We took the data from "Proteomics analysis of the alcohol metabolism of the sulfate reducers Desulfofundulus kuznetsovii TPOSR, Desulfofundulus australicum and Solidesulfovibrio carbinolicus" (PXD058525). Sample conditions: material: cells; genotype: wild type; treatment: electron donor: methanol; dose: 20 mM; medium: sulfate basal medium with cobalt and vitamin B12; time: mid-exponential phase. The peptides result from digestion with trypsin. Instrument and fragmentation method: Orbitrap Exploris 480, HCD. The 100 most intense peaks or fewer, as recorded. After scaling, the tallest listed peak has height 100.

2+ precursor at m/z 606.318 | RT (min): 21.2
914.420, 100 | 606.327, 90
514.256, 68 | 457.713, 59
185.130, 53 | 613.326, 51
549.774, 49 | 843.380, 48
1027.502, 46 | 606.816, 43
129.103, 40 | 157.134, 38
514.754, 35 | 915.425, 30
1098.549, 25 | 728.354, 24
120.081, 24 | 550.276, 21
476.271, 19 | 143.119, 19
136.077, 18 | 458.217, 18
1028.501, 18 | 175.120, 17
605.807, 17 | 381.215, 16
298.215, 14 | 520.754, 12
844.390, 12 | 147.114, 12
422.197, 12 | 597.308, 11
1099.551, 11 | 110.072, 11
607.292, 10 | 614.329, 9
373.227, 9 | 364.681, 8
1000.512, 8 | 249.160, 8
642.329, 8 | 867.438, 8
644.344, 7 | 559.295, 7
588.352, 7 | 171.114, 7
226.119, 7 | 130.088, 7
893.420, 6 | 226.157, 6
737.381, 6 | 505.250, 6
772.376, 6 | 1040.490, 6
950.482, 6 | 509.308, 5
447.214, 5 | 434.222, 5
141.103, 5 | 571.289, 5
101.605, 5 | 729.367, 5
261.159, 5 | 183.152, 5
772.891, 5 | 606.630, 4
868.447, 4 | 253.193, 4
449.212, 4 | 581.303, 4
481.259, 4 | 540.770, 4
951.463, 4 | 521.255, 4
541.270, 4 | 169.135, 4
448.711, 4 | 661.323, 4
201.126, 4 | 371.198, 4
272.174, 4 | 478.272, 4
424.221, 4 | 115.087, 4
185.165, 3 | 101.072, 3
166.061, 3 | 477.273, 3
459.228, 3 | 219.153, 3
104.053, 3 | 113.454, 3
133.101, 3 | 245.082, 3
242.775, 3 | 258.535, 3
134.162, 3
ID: IAIADDHGLMR [0.99]
Monoisotopic mass: 1210.6128 Da; Share of listed intensity explained: 62%; Bond coverage: 8 of 10; Neutral mass: 1210.621 Da; Residues whose order the peaks leave open: G8-M10
Annotated peaks:
  104.053 imm. M
  110.072 imm. H
  143.119 int. GL-CO
  157.134 a2
  171.114 int. GL
  175.120 y1
  185.130 b2
  298.215 b3
  364.681 y6++
  371.198 int. AIAD
  422.197 y7++
  448.711 y8-H2O++
  449.212 y8-H2O++ M+1
  457.713 y8++
  458.217 y8++ M+1
  476.271 y4
  477.273 y4 M+1
  505.250 y9-H2O++
  514.256 y9++
  514.754 y9++ M+1
  540.770 y10-H2O++
  541.270 y10-H2O++ M+1
  549.774 y10++
  550.276 y10++ M+1
  581.303 b6-H2O
  597.308 parent-H2O++
  613.326 y5
  614.329 y5 M+1
  728.354 y6
  843.380 y7
  844.390 y7 M+1
  914.420 y8
  915.425 y8 M+1
  1027.502 y9
  1028.501 y9 M+1
  1098.549 y10
  1099.551 y10 M+1